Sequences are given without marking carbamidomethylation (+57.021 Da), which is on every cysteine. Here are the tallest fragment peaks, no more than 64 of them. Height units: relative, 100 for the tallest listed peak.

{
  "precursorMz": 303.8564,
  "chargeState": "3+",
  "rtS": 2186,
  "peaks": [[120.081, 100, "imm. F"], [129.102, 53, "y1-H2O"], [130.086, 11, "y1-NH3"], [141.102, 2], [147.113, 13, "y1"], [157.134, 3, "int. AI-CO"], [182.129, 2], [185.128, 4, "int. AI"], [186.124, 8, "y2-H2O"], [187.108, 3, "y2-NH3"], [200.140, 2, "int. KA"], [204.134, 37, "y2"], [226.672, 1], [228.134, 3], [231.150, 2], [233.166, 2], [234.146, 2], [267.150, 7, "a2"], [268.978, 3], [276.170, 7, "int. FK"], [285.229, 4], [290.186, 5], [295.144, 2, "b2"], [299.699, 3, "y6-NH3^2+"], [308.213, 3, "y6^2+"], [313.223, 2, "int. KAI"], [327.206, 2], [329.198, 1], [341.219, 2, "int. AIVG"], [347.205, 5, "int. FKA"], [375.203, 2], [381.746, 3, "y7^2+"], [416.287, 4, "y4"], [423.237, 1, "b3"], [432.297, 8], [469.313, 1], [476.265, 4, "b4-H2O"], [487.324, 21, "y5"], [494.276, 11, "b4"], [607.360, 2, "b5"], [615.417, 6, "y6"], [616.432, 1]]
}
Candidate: FFKAIVGK [99%]
Mass error: -1.1 ppm; Intensity explained: 89%; Bonds covered: 7 of 7; Source protein: COMM domain-containing protein 8 (COMMD8, Q9NX08); Location: 61-68

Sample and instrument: organism=Homo sapiens. The digesting enzyme was trypsin. Spectra were acquired by HCD fragmentation.